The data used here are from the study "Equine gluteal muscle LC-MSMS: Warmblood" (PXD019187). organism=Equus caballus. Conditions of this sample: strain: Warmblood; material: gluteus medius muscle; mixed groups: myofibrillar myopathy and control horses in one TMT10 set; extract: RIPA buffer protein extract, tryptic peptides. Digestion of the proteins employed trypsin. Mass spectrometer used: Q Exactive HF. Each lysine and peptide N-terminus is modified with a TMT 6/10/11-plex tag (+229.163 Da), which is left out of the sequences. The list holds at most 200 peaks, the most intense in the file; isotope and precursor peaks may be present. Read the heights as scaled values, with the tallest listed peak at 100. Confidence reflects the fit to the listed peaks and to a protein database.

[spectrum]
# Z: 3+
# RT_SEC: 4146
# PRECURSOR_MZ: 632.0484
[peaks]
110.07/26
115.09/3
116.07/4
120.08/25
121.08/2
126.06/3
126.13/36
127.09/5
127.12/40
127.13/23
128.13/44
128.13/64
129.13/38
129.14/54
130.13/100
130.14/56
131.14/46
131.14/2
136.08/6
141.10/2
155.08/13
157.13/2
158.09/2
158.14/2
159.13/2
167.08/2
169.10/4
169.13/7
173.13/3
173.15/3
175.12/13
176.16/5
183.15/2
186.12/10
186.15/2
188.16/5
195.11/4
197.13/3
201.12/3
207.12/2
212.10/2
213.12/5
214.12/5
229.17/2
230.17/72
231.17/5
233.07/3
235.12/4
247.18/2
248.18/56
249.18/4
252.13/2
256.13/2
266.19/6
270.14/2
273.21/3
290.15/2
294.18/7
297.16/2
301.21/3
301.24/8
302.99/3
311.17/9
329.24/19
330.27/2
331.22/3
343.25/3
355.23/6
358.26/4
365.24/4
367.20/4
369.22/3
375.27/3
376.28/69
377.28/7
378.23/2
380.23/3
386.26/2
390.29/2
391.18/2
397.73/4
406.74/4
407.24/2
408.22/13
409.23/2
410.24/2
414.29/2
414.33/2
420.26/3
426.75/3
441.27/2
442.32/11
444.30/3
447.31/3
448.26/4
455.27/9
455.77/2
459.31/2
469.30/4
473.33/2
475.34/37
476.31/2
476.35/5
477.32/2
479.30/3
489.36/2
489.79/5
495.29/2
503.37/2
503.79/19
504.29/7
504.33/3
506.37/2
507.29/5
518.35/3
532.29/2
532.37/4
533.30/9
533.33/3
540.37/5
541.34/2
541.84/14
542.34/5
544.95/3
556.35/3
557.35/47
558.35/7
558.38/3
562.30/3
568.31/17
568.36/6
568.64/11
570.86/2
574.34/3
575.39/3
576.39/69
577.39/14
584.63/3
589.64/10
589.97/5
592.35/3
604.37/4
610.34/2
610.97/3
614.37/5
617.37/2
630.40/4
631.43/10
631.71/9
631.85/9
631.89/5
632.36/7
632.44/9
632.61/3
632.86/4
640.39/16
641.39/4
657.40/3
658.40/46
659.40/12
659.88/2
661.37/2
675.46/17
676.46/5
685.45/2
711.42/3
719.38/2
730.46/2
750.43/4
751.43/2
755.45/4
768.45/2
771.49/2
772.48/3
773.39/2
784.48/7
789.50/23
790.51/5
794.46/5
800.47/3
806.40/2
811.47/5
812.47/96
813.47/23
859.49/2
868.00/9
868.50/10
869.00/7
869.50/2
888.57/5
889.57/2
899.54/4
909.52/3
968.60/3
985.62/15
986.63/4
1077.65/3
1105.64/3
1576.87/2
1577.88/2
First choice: VLDTPGPPVNVTVK (0.99)
Modified residues: only the fixed ones
Formula: C81[13C]8H150N18[15N]2O24
Calculated monoisotopic mass: 1893.1341 Da
Precursor error: -5.7 ppm
Intensity explained: 69%
Cleavages seen: 13 of 13
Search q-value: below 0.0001
Protein's organism: Equus caballus
Neutral mass: 1893.123 Da
Stretches of unproven order: none
Labelled peaks: y1 376.28 | y2 475.34 | y3 576.39 | y4 675.46 | y5 789.50 | y6 888.57 | y7 985.62 | y8^2 541.84 | b1 329.24 | b2 442.32 | b3 557.35 | b4 658.40 | b5 755.45 | b6 812.47 | b7 909.52 | b9 1105.64 | y1-H2O 358.26 | y3-H2O 558.38 | y5-H2O 771.49 | y5-NH3 772.48 | y7-NH3 968.60 | y8-NH3^2 533.33 | b4-H2O 640.39 | b6-H2O 794.46 | a1 301.24 | a2 414.33 | a4 630.40 | a6 784.48 | a9 1077.65 | internal PG-CO 127.09 | internal PG 155.08 | internal PV-CO 169.13 | internal VT-CO 173.13 | internal VN-CO 186.12 | internal PP 195.11 | internal PV 197.13 | internal VT 201.12 | internal VN 214.12 | internal PGP 252.13 | internal TPG 256.13 | internal PPV 294.18 | internal PVN 311.17 | internal PPVN 408.22 | internal PVNV 410.24 | internal PGPPV 448.26 | internal PPVNV 507.29 | internal PGPPVN 562.30 | intact tag 230.17 | tag reporter 126.13 | tag reporter 127.12 | tag reporter 127.13 | tag reporter 128.13 | tag reporter 128.13 | tag reporter 129.13 | tag reporter 129.14 | tag reporter 130.13 | tag reporter 130.14 | tag reporter 131.14 | tag reporter 131.14 | intact tag isotope 231.17 | y1 isotope 377.28 | internal PPVN isotope 409.23 | y2 isotope 476.35 | y8^2 isotope 542.34 | b3 isotope 558.35 | y3 isotope 577.39 | b4-H2O isotope 641.39 | b4 isotope 659.40 | y4 isotope 676.46 | y5 isotope 790.51 | b6 isotope 813.47 | y6 isotope 889.57 | y7 isotope 986.63